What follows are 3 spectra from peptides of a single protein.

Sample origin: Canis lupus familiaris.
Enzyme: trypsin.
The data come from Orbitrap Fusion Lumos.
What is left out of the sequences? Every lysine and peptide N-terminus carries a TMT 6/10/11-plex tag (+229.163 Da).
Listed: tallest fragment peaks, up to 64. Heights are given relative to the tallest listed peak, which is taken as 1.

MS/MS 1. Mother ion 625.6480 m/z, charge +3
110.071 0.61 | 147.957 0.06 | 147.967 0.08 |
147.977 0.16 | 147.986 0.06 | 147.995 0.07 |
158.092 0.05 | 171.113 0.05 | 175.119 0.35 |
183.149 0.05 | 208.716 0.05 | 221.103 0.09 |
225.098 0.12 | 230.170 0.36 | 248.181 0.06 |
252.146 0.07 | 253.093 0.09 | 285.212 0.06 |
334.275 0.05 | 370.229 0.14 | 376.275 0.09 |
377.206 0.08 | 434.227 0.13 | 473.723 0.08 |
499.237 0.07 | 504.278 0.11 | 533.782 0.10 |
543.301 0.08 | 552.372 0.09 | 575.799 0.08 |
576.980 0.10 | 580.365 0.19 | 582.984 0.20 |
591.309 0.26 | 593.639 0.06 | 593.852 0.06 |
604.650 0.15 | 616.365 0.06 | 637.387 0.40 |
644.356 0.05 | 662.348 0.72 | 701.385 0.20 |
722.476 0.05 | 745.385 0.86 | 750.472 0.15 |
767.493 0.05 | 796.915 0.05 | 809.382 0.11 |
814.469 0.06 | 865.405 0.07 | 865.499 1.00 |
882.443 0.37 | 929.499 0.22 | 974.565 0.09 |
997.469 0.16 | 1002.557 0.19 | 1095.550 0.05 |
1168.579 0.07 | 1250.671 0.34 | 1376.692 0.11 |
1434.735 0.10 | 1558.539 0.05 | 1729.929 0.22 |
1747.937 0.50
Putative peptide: M(ox)GPLGLDHM(ox)ASSIER, confident
Peak labels:
175.12 → y1
504.28 → y4
591.31 → y5
662.35 → y6
809.38 → y7
473.72 → y8^2
377.21 → b1
434.23 → b2
701.39 → b5
814.47 → b6
929.50 → b7
533.78 → b8^2
158.09 → y1-17
745.39 → y7-64
882.44 → y8-64
997.47 → y9-64
1434.74 → y14-64
370.23 → b2-64
580.37 → b4-64
637.39 → b5-64
750.47 → b6-64
865.50 → b7-64
1002.56 → b8-64
110.07 → imm. H
230.17 → cleaved tag

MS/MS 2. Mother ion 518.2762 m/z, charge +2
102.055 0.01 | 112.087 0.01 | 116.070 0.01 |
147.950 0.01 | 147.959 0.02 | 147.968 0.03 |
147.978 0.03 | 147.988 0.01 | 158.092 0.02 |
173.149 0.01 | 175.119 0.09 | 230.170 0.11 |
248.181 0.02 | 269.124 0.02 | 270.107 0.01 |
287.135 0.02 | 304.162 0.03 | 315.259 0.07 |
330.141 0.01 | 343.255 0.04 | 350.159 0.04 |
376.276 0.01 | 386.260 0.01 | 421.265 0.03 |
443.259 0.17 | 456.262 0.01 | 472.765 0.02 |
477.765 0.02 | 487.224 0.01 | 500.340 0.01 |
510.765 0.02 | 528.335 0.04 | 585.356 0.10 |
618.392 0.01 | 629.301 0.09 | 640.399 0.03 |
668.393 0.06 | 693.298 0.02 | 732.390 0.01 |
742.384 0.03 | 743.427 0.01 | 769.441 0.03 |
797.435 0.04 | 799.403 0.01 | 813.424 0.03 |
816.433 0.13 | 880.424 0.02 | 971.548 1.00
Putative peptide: IGGAGM(ox)ER, confident
Peak labels:
175.12 → y1
304.16 → y2
693.30 → y7
343.26 → b1
528.34 → b4
585.36 → b5
732.39 → b6
158.09 → y1-17
287.14 → y2-17
629.30 → y7-64
668.39 → b6-64
797.44 → b7-64
315.26 → a1
500.34 → a4
102.06 → imm. E
112.09 → imm. R-17
230.17 → cleaved tag

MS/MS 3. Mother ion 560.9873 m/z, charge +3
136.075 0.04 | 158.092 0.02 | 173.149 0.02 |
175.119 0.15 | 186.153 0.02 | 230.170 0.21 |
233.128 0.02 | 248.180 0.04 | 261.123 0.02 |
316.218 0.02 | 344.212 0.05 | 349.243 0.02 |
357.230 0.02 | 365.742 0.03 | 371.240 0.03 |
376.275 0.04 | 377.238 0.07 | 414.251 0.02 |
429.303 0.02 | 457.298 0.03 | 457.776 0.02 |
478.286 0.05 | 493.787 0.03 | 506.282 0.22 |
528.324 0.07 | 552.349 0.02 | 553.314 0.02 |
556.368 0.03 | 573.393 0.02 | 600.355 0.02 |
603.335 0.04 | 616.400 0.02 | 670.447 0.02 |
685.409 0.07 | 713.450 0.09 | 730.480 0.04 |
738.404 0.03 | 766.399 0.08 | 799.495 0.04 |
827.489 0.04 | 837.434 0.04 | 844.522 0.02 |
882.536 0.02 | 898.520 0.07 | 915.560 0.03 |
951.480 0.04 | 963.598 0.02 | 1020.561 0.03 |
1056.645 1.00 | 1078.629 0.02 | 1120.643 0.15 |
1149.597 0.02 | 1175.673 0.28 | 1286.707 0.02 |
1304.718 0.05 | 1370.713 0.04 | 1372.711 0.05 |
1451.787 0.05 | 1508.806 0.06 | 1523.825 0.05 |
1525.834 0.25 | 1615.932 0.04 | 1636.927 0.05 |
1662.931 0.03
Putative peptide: FEPYANPTKR, confident
Peak labels:
175.12 → y1
730.48 → y4
365.74 → y4^2
844.52 → y5
915.56 → y6
1078.63 → y7
1175.67 → y8
1304.72 → y9
377.24 → b1
506.28 → b2
603.34 → b3
766.40 → b4
837.43 → b5
951.48 → b6
158.09 → y1-17
616.40 → y3-17
713.45 → y4-17
357.23 → y4-17^2
827.49 → y5-17
414.25 → y5-17^2
1286.71 → y9-18
349.24 → a1
478.29 → a2
738.40 → a4
556.37 → internal PTK
136.08 → imm. Y
230.17 → cleaved tag

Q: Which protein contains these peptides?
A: Heterogeneous nuclear ribonucleoprotein M (HNRNPM, A0A8C0NIT9).

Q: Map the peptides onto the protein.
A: FEPYANPTKR (113-122), IGGAGMER (488-495), MGPLGLDHMASSIER (534-548).

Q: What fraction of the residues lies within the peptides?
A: They cover 4% of the protein, 33 of its 807 residues.